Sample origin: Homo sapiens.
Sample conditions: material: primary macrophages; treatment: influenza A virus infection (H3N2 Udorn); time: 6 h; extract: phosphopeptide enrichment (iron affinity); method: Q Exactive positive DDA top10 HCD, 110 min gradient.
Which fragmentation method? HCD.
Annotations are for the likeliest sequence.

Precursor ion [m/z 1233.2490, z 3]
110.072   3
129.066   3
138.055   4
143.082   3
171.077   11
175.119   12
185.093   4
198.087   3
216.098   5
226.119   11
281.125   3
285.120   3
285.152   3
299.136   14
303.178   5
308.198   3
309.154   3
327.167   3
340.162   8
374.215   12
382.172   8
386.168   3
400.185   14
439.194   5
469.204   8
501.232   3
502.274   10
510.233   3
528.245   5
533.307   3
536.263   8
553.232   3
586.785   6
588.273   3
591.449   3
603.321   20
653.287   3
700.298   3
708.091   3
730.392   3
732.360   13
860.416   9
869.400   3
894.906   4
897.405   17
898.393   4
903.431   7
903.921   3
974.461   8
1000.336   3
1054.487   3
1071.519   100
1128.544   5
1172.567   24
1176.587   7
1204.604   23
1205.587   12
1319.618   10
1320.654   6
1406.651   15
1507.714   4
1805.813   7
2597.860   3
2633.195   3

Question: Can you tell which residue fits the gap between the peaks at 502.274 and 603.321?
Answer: The gap is 101.047, which matches threonine (T), residue mass 101.048.

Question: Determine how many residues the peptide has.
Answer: Residue count: 36.

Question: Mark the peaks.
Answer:
175.119	y1
303.178	y2
374.215	y3
502.274	y4
603.321	y5
732.360	y6
860.416	y7
974.461	y8
1071.519	y9
536.263	y9 2+
1172.567	y10
586.785	y10 2+
1406.651	y12
1507.714	y13
903.431	y16 2+
129.066	b2
216.098	b3
897.405	b10
1204.604	b13
1054.487	y9-NH3
894.906	y16-NH3 2+
198.087	b3-H2O
299.136	b4-H2O
386.168	b5-H2O
528.245	b7-H2O
143.082	internal-AA
185.093	internal-PS
226.119	internal-PQ
308.198	internal-PPL
309.154	internal-PQT-H2O
327.167	internal-PQT
340.162	internal-PNQ
400.185	internal-TPSN
469.204	internal-PNQE
501.232	internal-PQTSS
533.307	internal-PPLPQ
110.072	immonium H

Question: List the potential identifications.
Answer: GASTSAAVDHPPLPQTSSSTPSNTSFTPNQETQAQR, 99%

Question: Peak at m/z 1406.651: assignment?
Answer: m/z 1406.651 corresponds to y12, i.e. the last 12 residues (SFTPNQETQAQR), charge 1+.

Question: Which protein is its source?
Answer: Myeloid cell nuclear differentiation antigen (MNDA, P41218), residues 163 to 198.

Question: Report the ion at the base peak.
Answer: m/z 1071.519 is y9: the last 9 residues (PNQETQAQR), charge 1+.

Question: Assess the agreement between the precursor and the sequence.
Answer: Error 0.0 ppm vs. calculated m/z 1233.2490.